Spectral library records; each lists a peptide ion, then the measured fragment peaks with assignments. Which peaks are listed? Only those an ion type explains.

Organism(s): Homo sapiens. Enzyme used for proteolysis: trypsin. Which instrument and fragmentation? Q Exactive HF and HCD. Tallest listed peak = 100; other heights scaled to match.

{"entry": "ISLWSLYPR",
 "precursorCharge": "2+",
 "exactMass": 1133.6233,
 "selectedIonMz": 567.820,
 "peaks": [[136.076, 25, "immonium Y"], [159.092, 43, "immonium W"], [173.129, 32, "a2"], [175.119, 28, "y1"], [183.114, 9, "b2-H2O"], [201.124, 25, "b2"], [255.146, 31, "y2-NH3"], [272.173, 28, "y2"], [296.197, 10, "b3-H2O"], [300.170, 6, "int(LW)"], [418.210, 8, "y3-NH3"], [435.238, 22, "y3"], [548.321, 10, "y4"], [635.353, 100, "y5"], [821.437, 65, "y6"], [934.509, 31, "y7"], [1021.559, 43, "y8"]]}
Match confidence: 99%

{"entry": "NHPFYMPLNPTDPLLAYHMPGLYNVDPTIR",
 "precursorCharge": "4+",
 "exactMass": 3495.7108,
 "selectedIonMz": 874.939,
 "peaks": [[120.081, 7, "immonium F"], [136.076, 14, "immonium Y"], [155.082, 4, "int(PG)"], [171.113, 7, "int(GL)"], [175.119, 12, "y1"], [181.097, 5, "int(PT-H2O)"], [183.149, 16, "int(PL-CO)"], [199.108, 5, "int(PT)"], [211.144, 15, "int(PL)"], [217.134, 4, "int(PF-CO)"], [228.134, 3, "int(LN)"], [235.083, 17, "b2-NH3"], [245.128, 10, "int(PF)"], [252.109, 31, "b2"], [268.165, 4, "int(PGL)"], [269.107, 4, "int(HM)"], [296.124, 10, "int(PTD-H2O)"], [301.129, 4, "int(YH)"], [314.134, 13, "int(PTD)"], [324.228, 7, "int(PLL)"], [325.187, 18, "int(PLN)"], [372.167, 6, "int(AYH)"], [395.266, 6, "int(PLLA)"], [408.192, 16, "int(PFY)"], [432.170, 3, "int(YHM)"], [468.293, 5, "y4-H2O"], [469.281, 5, "y4-NH3"], [486.304, 100, "y4"], [539.230, 6, "int(PFYM)"], [558.329, 4, "int(PLLAY)"], [601.331, 7, "y5"], [631.297, 6, "a5"], [642.266, 4, "b5-NH3"], [659.292, 23, "b5"], [695.389, 7, "int(PLLAYH)"], [700.403, 3, "y6"], [762.342, 6, "a6"], [773.305, 6, "b6-NH3"], [790.334, 43, "b6"], [814.440, 6, "y7"], [977.503, 6, "y8"], [1000.471, 8, "b8"], [1035.553, 6, "y18++"], [1114.515, 8, "b9"], [1147.604, 3, "y10"], [1244.665, 38, "y11"], [1375.704, 9, "y12"], [1512.760, 6, "y13"]]}
Match confidence: 99%

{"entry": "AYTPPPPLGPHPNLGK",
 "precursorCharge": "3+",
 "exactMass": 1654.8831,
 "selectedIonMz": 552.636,
 "peaks": [[129.102, 44, "y1-H2O"], [130.086, 21, "y1-NH3"], [136.076, 94, "immonium Y"], [147.113, 26, "y1"], [155.082, 8, "int(GP)"], [167.118, 15, "int(PP-CO)"], [171.113, 24, "int(LG)"], [181.097, 23, "int(TP-H2O)"], [183.149, 12, "int(PL-CO)"], [195.113, 20, "int(PP)"], [199.108, 9, "int(TP)"], [204.134, 19, "y2"], [207.113, 100, "a2"], [211.144, 6, "int(PL)"], [212.103, 21, "int(PN)"], [235.107, 46, "b2"], [265.118, 11, "int(YT)"], [317.218, 17, "y3"], [325.187, 12, "int(PNL)"], [336.155, 11, "b3"], [365.219, 6, "int(PPLG)"], [431.262, 6, "y4"], [462.268, 10, "int(PPPLG)"], [502.278, 14, "int(PLGPH)"], [511.291, 7, "y5-NH3"], [515.296, 26, "y10++"], [528.314, 56, "y5"], [559.322, 8, "int(PPPPLG)"], [563.822, 59, "y11++"], [599.330, 30, "int(PPLGPH)"], [612.348, 20, "y12++"], [762.422, 9, "y7"], [819.447, 20, "y8"], [932.533, 9, "y9"], [1029.584, 34, "y10"], [1126.635, 26, "y11"], [1223.691, 7, "y12"]]}
Match confidence: 99%

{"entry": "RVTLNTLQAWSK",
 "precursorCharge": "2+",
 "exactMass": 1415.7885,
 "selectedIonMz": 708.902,
 "peaks": [[129.103, 42, "y1-H2O"], [130.086, 24, "y1-NH3"], [147.113, 32, "y1"], [159.092, 100, "immonium W"], [173.129, 8, "int(VT-CO)"], [200.103, 6, "int(QA)"], [201.123, 8, "int(VT)"], [216.134, 20, "y2-H2O"], [234.145, 72, "y2"], [242.150, 8, "int(LQ)"], [334.198, 8, "b6-H2O++"], [343.202, 13, "b6++"], [390.740, 8, "b7-H2O++"], [399.746, 7, "b7++"], [420.225, 28, "y3"], [470.312, 6, "b4"], [491.262, 16, "y4"], [499.293, 7, "b9++"], [584.352, 17, "b5"], [657.405, 9, "a6"], [667.389, 13, "b6-H2O"], [685.399, 49, "b6"], [770.489, 19, "a7"], [798.483, 39, "b7"], [898.546, 18, "a8"], [909.516, 9, "b8-NH3"], [926.542, 39, "b8"], [969.584, 63, "a9"], [980.552, 8, "b9-NH3"], [997.579, 59, "b9"], [1155.664, 33, "a10"], [1183.659, 13, "b10"], [1242.697, 9, "a11"], [1270.692, 6, "b11"]]}
Match confidence: 99%

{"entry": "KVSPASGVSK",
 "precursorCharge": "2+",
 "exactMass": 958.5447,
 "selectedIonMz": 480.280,
 "peaks": [[129.103, 100, "y1-H2O"], [130.087, 29, "y1-NH3"], [147.113, 48, "y1"], [234.146, 5, "y2"], [256.130, 4, "int(SPA)"], [390.235, 4, "y4"], [477.270, 5, "y5"], [499.253, 4, "int(PASGVS)"], [627.345, 4, "b7"], [645.361, 21, "y7"], [714.385, 5, "y8-H2O"], [732.389, 36, "y8"], [831.452, 12, "y9"]]}
Match confidence: 99%